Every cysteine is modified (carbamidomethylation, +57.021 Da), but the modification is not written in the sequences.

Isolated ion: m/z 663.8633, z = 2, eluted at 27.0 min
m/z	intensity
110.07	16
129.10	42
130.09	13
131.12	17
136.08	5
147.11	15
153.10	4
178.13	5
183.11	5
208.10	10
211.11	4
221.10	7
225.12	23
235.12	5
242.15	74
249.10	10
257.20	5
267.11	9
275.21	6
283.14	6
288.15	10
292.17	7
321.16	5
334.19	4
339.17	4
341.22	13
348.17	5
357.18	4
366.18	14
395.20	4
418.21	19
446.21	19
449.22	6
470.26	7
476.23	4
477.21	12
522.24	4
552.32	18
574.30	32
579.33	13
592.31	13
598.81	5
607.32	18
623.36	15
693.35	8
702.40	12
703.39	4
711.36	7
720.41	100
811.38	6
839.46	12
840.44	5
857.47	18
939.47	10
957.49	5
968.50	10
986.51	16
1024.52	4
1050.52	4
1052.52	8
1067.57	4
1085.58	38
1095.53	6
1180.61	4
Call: IQVEHPAGGYKK (confidence 99%)
Modified residues: none
Calculated mass: 1325.7092 Da
Cleavages seen: 8 of 11
Protein: Retinoid isomerohydrolase (RPE65, Q16518)
Location: 3-14
Species: Homo sapiens
Precursor neutral mass: 1325.712 Da
Fragment annotation:
110.07	16	imm. H
129.10	42	y1-H2O
130.09	13	y1-NH3
131.12	17	n/a
136.08	5	imm. Y
147.11	15	y1
153.10	4	n/a
178.13	5	n/a
183.11	5	n/a
208.10	10	n/a
211.11	4	n/a
221.10	7	n/a
225.12	23	b2-NH3
235.12	5	int HP
242.15	74	b2
249.10	10	int EH-H2O
257.20	5	y2-H2O
267.11	9	int EH
275.21	6	y2
283.14	6	int PAGG
288.15	10	n/a
292.17	7	int YK
321.16	5	n/a
334.19	4	n/a
339.17	4	int QVE-H2O
341.22	13	b3
348.17	5	int VEH-H2O
357.18	4	int QVE
366.18	14	int VEH
395.20	4	n/a
418.21	19	n/a
446.21	19	int PAGGY
449.22	6	n/a
470.26	7	b4
476.23	4	n/a
477.21	12	n/a
522.24	4	n/a
552.32	18	y5
574.30	32	int PAGGYK
579.33	13	a5
592.31	13	n/a
598.81	5	y11-NH3 2+
607.32	18	b5
623.36	15	y6
693.35	8	n/a
702.40	12	n/a
703.39	4	n/a
711.36	7	n/a
720.41	100	y7
811.38	6	n/a
839.46	12	n/a
840.44	5	y8-NH3
857.47	18	y8
939.47	10	n/a
957.49	5	n/a
968.50	10	y9-H2O
986.51	16	y9
1024.52	4	a10
1050.52	4	n/a
1052.52	8	b10
1067.57	4	y10-H2O
1085.58	38	y10
1095.53	6	n/a
1180.61	4	b11

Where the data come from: Sample species: Homo sapiens. The method of fragmentation was HCD.